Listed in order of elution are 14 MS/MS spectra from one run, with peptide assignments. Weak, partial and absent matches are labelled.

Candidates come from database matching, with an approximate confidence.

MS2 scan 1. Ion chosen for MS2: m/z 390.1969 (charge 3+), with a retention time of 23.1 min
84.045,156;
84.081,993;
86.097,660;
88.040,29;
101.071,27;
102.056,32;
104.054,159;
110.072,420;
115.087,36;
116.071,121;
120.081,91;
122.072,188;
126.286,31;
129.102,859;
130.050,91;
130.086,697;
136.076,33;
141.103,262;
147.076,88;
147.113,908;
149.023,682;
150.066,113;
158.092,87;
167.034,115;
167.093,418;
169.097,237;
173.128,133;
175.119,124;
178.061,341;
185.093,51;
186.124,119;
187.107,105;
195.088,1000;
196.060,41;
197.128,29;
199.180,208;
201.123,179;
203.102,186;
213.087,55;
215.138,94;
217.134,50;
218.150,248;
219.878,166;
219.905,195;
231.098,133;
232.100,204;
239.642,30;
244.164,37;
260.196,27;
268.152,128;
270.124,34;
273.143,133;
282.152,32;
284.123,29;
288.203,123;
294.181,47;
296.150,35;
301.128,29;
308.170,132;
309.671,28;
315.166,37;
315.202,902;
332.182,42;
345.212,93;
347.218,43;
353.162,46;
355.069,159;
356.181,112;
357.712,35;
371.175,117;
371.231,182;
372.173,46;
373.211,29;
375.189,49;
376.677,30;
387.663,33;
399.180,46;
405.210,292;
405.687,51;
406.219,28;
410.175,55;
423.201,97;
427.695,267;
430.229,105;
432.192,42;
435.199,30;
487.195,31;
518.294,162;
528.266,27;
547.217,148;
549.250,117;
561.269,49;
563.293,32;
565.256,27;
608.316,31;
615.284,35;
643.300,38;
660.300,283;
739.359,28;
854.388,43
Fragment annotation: 195.09 b2, 84.08 imm K-NH3, 147.11 y1, 315.20 y3, 129.10 y1-H2O, 130.09 y1-NH3, 86.10 imm L/I, 110.07 imm H, 167.09 a2, 427.70 b7²⁺, 218.15 y2, 201.12 y2-NH3, 104.05 imm M, 547.22 int DK[Carbamidomethyl]MD, 308.17 b3, 430.23 y4, 423.20 b4, 561.27 y5, 854.39 b7, 432.19 int DK[Carbamidomethyl]M, 296.15 b5-NH3²⁺, 608.32 b5, 284.12 int DPA, 88.04 imm D, 739.36 b6
Suggested sequence: GHLDK[Carbamidomethyl]MDPAK (0.75)

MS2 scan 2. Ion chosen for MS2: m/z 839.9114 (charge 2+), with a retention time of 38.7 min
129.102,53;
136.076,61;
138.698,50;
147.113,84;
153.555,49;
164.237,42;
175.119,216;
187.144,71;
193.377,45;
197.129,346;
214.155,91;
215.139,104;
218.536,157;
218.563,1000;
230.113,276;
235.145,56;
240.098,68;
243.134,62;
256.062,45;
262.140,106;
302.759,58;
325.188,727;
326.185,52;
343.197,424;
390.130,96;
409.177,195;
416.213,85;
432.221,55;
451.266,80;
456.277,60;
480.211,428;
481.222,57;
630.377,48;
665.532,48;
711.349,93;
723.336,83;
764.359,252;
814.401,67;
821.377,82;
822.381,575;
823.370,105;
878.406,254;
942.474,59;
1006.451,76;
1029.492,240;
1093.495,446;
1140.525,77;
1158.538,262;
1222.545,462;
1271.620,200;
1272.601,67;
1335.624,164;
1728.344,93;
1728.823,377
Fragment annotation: 325.19 b3-H2O, 1222.55 y11, 1093.50 y10, 480.21 y4, 343.20 b3, 197.13 b2-H2O, 230.11 int TQ, 1158.54 y11-CH4SO, 878.41 y8, 764.36 y7, 1029.49 y10-CH4SO, 1271.62 y12-CH4SO, 409.18 y3, 1335.62 y12, 262.14 y2, 215.14 b2, 416.21 y4-CH4SO, 147.11 y1, 723.34 y13-H2O²⁺, 1006.45 y9, 187.14 a2, 814.40 y8-CH4SO, 243.13 int IE, 456.28 b4, 129.10 y1-H2O
Suggested sequence: ITQIESQNGNIAM[Oxidation]DK picked at isotope +1 (0.99)
Chemical formula: C68H116N20O27S; Bond coverage: 11 of 14; Protein: LD35843p (Dmel\CG8187, Q7K1W5); Order taken from the database: I1-T2, G9-I11

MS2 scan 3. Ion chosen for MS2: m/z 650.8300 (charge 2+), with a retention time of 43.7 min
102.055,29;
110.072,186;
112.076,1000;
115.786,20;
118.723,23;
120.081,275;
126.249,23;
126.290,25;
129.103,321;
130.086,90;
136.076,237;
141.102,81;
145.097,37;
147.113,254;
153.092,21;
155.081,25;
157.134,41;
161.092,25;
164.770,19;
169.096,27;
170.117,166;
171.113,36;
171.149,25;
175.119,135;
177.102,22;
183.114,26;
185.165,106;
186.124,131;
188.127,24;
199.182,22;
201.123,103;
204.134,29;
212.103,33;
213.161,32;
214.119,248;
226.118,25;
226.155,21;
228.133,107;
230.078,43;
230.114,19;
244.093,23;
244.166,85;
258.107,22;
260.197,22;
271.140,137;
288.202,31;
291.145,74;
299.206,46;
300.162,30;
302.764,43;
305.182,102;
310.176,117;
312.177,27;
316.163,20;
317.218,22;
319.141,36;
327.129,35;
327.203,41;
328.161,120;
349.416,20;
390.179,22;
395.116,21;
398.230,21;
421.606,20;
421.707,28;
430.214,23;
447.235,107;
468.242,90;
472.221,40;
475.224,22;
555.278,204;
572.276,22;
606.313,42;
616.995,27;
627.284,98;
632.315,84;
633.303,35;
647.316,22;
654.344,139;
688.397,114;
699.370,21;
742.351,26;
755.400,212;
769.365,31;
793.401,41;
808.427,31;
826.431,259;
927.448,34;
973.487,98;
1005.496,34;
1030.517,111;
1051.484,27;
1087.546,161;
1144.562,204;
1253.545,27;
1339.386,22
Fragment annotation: 129.10 a1, 120.08 imm F, 826.43 y8, 147.11 y1, 214.12 b2, 136.08 imm Y, 755.40 y7, 555.28 y5, 1144.56 y12, 1087.55 y11, 654.34 y6, 271.14 b3, 186.12 a2, 328.16 b4, 310.18 y2, 1030.52 y10, 447.24 a5, 201.12 int TV, 973.49 y9, 468.24 y4, 130.09 y1-NH3, 319.14 int GGGF, 808.43 y8-H2O, 183.11 int TV-H2O, 647.32 b7, 475.22 b5
Suggested sequence: K[Formyl]GGGFATVSSAYK (0.90)
Chemical formula: C58H89N15O19; Bond coverage: 11 of 12; Order taken from the database: S10-A11

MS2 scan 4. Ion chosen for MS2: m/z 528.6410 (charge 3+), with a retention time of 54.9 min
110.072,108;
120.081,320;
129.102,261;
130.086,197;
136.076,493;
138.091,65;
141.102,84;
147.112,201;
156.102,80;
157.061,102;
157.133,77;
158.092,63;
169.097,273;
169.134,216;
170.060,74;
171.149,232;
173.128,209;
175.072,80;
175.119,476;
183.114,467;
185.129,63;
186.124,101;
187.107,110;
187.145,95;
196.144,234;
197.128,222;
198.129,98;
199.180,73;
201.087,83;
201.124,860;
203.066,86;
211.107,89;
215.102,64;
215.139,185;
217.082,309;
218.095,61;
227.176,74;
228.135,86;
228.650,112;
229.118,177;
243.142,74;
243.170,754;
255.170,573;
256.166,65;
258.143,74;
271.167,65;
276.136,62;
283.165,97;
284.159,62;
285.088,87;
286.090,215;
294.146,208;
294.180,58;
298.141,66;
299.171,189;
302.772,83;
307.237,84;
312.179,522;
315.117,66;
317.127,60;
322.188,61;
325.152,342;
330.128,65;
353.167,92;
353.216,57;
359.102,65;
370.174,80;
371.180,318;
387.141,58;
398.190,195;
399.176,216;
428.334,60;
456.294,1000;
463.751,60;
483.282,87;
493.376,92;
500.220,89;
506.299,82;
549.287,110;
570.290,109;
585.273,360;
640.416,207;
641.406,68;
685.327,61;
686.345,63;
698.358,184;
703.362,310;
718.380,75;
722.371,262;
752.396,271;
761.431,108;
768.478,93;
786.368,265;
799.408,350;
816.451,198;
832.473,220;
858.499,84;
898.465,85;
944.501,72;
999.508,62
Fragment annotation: 456.29 y4, 175.12 y1, 703.36 b6, 640.42 y6, 816.45 b7, 228.65 y4²⁺, 768.48 y7, 203.07 b2, 175.07 a2, 944.50 b8, 158.09 y1-NH3, 463.75 b8-H2O²⁺
Suggested sequence: SDTTK[Carbamidomethyl]LIQLAPALR (0.35)

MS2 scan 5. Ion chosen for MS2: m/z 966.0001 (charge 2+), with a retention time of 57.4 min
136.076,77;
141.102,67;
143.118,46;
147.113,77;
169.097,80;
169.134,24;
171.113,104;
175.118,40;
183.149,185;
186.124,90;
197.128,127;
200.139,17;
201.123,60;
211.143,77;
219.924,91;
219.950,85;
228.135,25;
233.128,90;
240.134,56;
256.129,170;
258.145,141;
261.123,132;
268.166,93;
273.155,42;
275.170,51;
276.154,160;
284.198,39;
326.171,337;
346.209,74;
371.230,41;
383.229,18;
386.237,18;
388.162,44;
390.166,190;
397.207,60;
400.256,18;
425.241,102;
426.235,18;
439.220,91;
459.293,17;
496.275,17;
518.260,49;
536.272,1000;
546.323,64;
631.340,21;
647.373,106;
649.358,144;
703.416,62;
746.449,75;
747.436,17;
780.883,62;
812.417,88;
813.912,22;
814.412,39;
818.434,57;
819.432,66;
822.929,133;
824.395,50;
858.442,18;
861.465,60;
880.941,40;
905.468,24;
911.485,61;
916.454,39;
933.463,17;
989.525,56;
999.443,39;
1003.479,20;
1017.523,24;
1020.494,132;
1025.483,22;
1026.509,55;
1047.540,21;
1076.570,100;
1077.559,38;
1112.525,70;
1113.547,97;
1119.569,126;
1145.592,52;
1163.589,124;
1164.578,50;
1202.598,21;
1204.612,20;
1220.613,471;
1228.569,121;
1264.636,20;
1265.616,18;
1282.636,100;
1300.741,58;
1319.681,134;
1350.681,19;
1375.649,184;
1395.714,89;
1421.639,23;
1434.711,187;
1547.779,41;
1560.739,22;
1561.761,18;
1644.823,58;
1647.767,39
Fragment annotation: 536.27 y4, 390.17 int PYE, 183.15 int LP-CO, 1375.65 y11, 276.15 y2, 649.36 y5, 258.15 y2-H2O, 1020.49 b9, 261.12 int PY, 1119.57 b10, 1228.57 y10, 171.11 b2, 1282.64 b11, 1113.55 y9, 439.22 y3, 233.13 int PY-CO, 1395.71 b12, 812.42 y6, 147.11 y1, 211.14 int LP, 136.08 imm Y, 780.88 y12²⁺, 703.42 b6, 911.49 y7, 201.12 int LS, 818.43 b7, 1026.51 y8, 824.40 y13²⁺, 518.26 y4-H2O, 143.12 a2, 273.16 int SK[Carbamidomethyl], 371.23 b4, 880.94 y14²⁺, 1647.77 y13, 916.45 y15²⁺, 284.20 b3, 905.47 b8, 1560.74 y12, 631.34 y5-H2O, 1264.64 b11-H2O, 1003.48 b9-NH3, 386.24 int LSK[Carbamidomethyl], 1265.62 b11-NH3
Suggested sequence: VALSK[Carbamidomethyl]FDSDVYLPYEK (0.90)
Chemical formula: C90H135N19O28; Bond coverage: 15 of 15; Protein: Aconitate hydratase, mitochondrial (mAcon1, Q9VIE8); Order taken from the database: none

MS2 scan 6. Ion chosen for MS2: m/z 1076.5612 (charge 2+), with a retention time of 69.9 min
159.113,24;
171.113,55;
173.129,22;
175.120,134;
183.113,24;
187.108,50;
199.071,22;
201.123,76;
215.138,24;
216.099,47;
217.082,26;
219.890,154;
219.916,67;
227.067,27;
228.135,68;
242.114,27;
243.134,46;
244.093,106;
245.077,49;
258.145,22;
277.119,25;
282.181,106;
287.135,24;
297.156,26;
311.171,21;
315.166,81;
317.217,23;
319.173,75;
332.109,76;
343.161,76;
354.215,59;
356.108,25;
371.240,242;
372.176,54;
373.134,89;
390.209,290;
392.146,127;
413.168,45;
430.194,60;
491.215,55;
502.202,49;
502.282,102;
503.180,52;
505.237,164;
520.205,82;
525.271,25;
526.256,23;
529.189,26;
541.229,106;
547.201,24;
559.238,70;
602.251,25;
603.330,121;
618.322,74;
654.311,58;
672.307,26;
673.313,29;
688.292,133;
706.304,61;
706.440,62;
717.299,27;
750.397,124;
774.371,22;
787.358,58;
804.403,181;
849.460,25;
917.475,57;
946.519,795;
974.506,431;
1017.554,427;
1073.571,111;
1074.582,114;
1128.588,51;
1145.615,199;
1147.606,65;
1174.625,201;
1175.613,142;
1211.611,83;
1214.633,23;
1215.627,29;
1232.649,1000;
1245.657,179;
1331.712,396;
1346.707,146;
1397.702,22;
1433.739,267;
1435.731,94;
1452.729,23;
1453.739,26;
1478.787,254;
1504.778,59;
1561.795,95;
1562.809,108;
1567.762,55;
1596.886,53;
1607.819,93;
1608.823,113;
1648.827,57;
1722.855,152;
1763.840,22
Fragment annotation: 1232.65 y11, 946.52 y8, 1017.55 y9, 1331.71 y12, 1478.79 y13, 371.24 y3, 1145.62 y10, 1722.86 y15, 175.12 y1, 392.15 int DEF, 750.40 y6, 603.33 y5, 1608.82 y14+i, 244.09 int QD, 282.18 b3-H2O, 502.28 y4, 1607.82 y14, 373.13 int QDE, 520.21 int QDEF, 315.17 int SVQ, 343.16 int VQD, 201.12 b2, 228.14 int VQ, 430.19 int SVQD, 354.22 y3-NH3, 654.31 b6-H2O, 1648.83 b15, 491.22 int DEFV, 1128.59 y10-NH3, 187.11 int SV, 245.08 int DE, 216.10 int SQ, 1215.63 y11-NH3, 227.07 int DE-H2O, 217.08 int DE-CO, 297.16 int QAP, 277.12 int EF, 525.27 b5-H2O, 849.46 y7, 159.11 int SV-CO, 287.14 int SQA, 183.11 b2-H2O, 1214.63 y11-H2O, 526.26 b5-NH3, 173.13 a2
Suggested sequence: ISVQDEFVSQAPVFTMPVR picked at isotope +2 (0.99)
Chemical formula: C97H152N24O29S; Bond coverage: 15 of 18; Protein: Titin (sls, Q9I7U4); Order taken from the database: I1-S2, V3-Q4, P17-V18

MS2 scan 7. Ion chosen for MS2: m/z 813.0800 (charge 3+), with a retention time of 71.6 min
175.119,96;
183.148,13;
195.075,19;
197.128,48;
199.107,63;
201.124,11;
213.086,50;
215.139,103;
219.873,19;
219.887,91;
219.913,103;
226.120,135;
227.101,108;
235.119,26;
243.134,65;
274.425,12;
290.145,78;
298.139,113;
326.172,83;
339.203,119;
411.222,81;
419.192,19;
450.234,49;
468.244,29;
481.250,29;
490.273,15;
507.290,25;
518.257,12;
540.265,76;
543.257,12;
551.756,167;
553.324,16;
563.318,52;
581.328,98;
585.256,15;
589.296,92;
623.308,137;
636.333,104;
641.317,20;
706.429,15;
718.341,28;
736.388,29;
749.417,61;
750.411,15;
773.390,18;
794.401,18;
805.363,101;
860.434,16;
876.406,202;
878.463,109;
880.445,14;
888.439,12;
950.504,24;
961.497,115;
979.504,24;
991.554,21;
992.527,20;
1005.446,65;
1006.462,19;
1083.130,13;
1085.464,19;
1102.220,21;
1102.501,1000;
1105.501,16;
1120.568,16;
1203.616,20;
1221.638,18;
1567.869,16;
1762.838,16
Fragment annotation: 1102.50 y10, 876.41 y8, 551.76 y10²⁺, 226.12 int PQ, 339.20 int LPQ, 298.14 int PAE, 878.46 b8, 227.10 int PE, 636.33 int PQLPAE, 215.14 a2, 805.36 y7, 581.33 b5, 175.12 y1, 589.30 y5, 411.22 int LPAE, 290.15 y2, 540.27 int PAELE, 1005.45 y9, 243.13 b2, 199.11 int PE-CO, 749.42 b7, 563.32 b5-H2O, 450.23 b4-H2O, 468.24 b4, 718.34 y6, 507.29 int PQLPA, 991.55 b9, 641.32 int PAELET, 1203.62 b11-H2O, 419.19 y3, 1085.46 y10-NH3, 1221.64 b11, 585.26 int PEASEA, 518.26 y4
Suggested sequence: ELPQLPAELETIPEASEAVEDR picked at isotope +1 (0.99)
Chemical formula: C105H170N26O40; Bond coverage: 17 of 21; Protein: PDZ and LIM domain protein Zasp (Zasp52, A1ZA47); Order taken from the database: E1-L2, P3-Q4, P6-A7, E10-T11

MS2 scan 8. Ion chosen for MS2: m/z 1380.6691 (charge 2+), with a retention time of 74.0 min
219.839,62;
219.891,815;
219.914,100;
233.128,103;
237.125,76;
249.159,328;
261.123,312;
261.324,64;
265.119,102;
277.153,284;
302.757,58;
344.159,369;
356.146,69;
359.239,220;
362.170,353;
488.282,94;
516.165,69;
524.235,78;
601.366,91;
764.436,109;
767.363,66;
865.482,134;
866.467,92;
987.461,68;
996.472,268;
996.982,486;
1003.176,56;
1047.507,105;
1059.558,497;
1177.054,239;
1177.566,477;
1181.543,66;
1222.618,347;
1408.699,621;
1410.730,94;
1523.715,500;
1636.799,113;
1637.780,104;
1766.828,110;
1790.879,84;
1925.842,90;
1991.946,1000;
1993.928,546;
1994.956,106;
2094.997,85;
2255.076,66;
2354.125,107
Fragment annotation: 1991.95 y16, 1408.70 y11, 1523.72 y12, 1059.56 y9, 996.98 y16²⁺+i, 1177.57 y19²⁺+i, 344.16 int PYT-H2O, 362.17 int PYT, 1222.62 y10, 249.16 a2, 261.12 int PY, 277.15 b2, 996.47 y16²⁺, 1177.05 y19²⁺, 359.24 y3, 865.48 y7, 1636.80 y13, 764.44 y6, 233.13 int PY-CO, 265.12 int YT, 488.28 y4, 601.37 y5, 237.13 int YT-CO, 356.15 int PEE, 987.46 y16-H2O²⁺, 767.36 b6
Suggested sequence: YLEPYTPEEIDWYGHTYLEAIR picked at isotope +2 (0.99)
Chemical formula: C130H180N28O39; Bond coverage: 13 of 21; Protein: Large ribosomal subunit protein bL28m (mRpL28, Q9VMX0); Order taken from the database: Y1-L2, P4-T6, P7-E9, G14-H15, A20-R22

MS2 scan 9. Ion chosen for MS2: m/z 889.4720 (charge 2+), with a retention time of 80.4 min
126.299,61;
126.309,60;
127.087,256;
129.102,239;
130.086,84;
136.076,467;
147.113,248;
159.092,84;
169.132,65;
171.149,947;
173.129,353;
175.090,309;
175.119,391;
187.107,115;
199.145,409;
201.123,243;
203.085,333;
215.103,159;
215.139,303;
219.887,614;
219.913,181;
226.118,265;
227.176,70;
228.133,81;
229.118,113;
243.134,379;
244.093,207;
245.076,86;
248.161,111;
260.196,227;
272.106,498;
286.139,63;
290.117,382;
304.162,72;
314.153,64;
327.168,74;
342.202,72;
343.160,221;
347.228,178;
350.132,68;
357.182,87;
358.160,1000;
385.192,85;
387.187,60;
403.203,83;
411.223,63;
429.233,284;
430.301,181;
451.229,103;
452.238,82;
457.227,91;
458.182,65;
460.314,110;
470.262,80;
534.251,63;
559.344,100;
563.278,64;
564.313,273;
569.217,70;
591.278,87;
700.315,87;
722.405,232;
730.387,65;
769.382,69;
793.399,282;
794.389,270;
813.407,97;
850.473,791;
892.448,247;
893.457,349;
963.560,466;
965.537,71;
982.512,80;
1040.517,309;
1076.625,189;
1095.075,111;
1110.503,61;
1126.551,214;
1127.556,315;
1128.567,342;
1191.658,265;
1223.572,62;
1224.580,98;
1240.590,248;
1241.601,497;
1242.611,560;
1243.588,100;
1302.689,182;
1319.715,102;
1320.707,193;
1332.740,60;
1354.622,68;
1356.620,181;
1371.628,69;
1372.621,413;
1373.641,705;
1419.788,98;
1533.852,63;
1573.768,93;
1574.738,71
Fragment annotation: 358.16 b3, 850.47 y8, 136.08 imm Y, 963.56 y9, 243.13 b2, 215.14 a2, 429.23 a4, 1191.66 y11, 147.11 y1, 129.10 y1-H2O, 722.41 y6, 260.20 y2, 343.16 int DVQ, 1076.63 y10, 1302.69 y12-NH3, 430.30 y4, 1319.72 y12, 559.34 y5, 813.41 b7, 457.23 b4, 700.32 b6, 130.09 y1-NH3, 470.26 int QDLL, 342.20 int DLL, 350.13 int YEG
Suggested sequence: IEDVQDLLGAYEGILK picked at isotope +2 (0.85); IEDVQ[Deamidated]DLLGAYEGILK picked at isotope +1 (0.05)
Chemical formula: C80H130N18O27; Bond coverage: 12 of 15; Protein: Muscle-specific protein 300 kDa (Msp300, M9MRD1); Order taken from the database: I1-E2, G9-A10, G13-I14

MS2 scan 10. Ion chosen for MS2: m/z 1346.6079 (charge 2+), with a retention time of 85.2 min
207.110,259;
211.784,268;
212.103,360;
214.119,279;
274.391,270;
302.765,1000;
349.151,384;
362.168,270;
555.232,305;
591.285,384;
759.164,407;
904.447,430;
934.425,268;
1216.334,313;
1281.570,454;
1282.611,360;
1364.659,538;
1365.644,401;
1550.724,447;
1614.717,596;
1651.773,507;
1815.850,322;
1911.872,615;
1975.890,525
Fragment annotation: 1911.87 y15-CH4SO, 1614.72 y12, 1975.89 y15, 1651.77 y13-CH4SO, 1281.57 y10, 1550.72 y12-CH4SO, 904.45 y7, 591.29 y4, 349.15 b3, 362.17 int PYT, 207.11 a2
Suggested sequence: SFNVGPN[Deamidated]PYTWFTM[Oxidation]EALEETWR (0.65); SFNVGPNPYTWFTM[Oxidation]EALEETWR picked at isotope +1 (0.20)
Protein: Spectrin alpha chain (alpha-Spec, P13395)

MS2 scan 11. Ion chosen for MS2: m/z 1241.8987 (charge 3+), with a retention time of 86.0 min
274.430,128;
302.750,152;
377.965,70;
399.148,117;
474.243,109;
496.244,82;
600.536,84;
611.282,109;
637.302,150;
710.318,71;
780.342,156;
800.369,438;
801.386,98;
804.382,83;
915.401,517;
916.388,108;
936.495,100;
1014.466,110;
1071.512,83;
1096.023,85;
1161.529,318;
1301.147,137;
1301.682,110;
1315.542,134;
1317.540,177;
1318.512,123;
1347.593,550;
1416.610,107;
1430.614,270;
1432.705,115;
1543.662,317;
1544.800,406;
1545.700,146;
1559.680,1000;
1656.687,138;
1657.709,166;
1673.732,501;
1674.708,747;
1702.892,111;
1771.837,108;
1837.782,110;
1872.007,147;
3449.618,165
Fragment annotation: 1559.68 y13, 1674.71 b14, 1347.59 y11, 915.40 y7, 1673.73 y14, 800.37 y6, 1161.53 y9, 1543.66 b13, 1430.61 b12, 1317.54 b11, 1657.71 b14-NH3, 780.34 y13²⁺, 637.30 y5, 1656.69 y14-NH3, 1014.47 y8, 1837.78 b15, 474.24 y4
Suggested sequence: DEDNDYIVDHTIIMYLVNPDGEFVDYYGQNR picked at isotope +1 (0.85)
Chemical formula: C165H236N40O57S; Bond coverage: 14 of 30; Protein: AT19154p (Scox, Q9VMX4); Order taken from the database: D1-T11, L16-V17, P19-D20, G21-E22, G28-R31

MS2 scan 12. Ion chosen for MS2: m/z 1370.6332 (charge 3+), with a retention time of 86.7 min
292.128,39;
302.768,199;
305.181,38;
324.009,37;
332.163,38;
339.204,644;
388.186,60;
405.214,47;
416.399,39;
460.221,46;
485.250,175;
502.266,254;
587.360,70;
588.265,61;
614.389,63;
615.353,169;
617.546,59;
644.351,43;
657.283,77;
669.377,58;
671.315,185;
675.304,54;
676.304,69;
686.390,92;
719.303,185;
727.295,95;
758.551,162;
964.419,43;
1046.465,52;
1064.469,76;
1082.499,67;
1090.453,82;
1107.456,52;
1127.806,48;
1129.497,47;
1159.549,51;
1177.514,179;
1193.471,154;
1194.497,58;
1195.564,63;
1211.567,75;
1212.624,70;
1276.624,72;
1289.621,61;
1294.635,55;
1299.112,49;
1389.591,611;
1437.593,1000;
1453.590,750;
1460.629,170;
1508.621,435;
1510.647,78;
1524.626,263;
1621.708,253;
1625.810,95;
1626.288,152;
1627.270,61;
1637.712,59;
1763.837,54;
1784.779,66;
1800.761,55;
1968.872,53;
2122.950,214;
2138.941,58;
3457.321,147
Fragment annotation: 1453.59 y12, 339.20 int PLQ, 1389.59 y12-CH4SO, 1524.63 y13, 502.27 int PLQY, 671.32 y5, 485.25 y3, 1460.63 y13-CH4SO, 615.35 int PLQYL, 1193.47 y10, 727.30 y12²⁺, 686.39 int PLQYLA, 1064.47 b11-H2O, 1276.62 b13-H2O, 676.30 b7, 1195.56 b12, 1637.71 y14, 2138.94 y18, 1294.64 b13, 1800.76 y15, 405.21 int LQY, 332.16 int APY
Suggested sequence: LTDSGAMGYSVIVSATASDAAPLQYLAPYSGC[Carbamidomethyl]AM[Oxidation]GEYFR picked at isotope +3 (0.85)
Chemical formula: C180H272N44O60S3; Bond coverage: 11 of 38; Protein: ATP synthase subunit alpha, mitochondrial (blw, P35381); Order taken from the database: L1-M7, G8-I12, S14-A21, P22-Q24, P28-Y29, S30-M34, G35-E36, Y37-R39

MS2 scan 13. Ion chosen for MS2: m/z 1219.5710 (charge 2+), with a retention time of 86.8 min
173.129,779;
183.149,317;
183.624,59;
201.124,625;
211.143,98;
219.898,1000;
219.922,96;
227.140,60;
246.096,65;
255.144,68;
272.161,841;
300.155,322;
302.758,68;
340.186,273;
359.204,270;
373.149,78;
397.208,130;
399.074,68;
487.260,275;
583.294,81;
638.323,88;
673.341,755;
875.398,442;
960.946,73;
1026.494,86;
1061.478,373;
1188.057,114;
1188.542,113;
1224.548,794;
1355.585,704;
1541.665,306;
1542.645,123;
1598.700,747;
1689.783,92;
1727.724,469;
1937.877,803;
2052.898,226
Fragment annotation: 272.16 b3, 1937.88 y16, 1224.55 y10, 173.13 a2, 673.34 y6, 1598.70 y13, 1355.59 y11, 201.12 b2, 1727.72 y14, 875.40 y8, 1061.48 y9, 300.16 int ALD, 183.15 int PI-CO, 1541.67 y12, 487.26 y5, 340.19 int PIE, 359.20 y3, 2052.90 y17, 397.21 int ALDP, 211.14 int PI, 373.15 int EGW, 255.14 y2-NH3
Suggested sequence: SIALDPIEGWMYWSDWGASPR picked at isotope +1 (0.99)
Chemical formula: C113H157N27O32S; Bond coverage: 14 of 20; Order taken from the database: S1-I2, P6-I7, S14-D15, G17-A18, S19-R21

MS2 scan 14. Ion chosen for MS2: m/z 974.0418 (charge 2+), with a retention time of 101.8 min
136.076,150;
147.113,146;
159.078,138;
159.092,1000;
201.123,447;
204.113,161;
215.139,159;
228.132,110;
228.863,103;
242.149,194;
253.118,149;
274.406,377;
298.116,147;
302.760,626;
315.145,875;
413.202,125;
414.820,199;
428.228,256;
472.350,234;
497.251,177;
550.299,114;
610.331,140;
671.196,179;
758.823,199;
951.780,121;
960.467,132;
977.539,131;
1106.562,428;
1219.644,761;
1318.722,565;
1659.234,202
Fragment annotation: 159.09 imm W, 315.15 int WQ, 1219.64 y10, 1318.72 y11, 201.12 b2, 1106.56 y9, 428.23 int IWQ, 472.35 y4, 242.15 int QL, 497.25 b4-H2O, 147.11 y1, 610.33 y10²⁺, 977.54 y8
Suggested sequence: SIWQLVLEQFDDLLVK picked at isotope +1 (0.90)
Chemical formula: C92H144N20O26; Bond coverage: 7 of 15; Protein: Calcium-transporting ATPase sarcoplasmic/endoplasmic reticulum type (SERCA, P22700); Order taken from the database: S1-I2, W3-L5, Q9-D12, L13-V15

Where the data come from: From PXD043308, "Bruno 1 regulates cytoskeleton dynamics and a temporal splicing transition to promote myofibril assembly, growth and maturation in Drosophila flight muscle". The sample under study is from Drosophila melanogaster. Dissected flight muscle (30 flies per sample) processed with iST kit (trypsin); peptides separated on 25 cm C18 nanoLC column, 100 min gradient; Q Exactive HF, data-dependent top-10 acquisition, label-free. Experimental condition: material: flight muscle. The protease used was trypsin. Instrument: Q Exactive HF; fragmentation: HCD.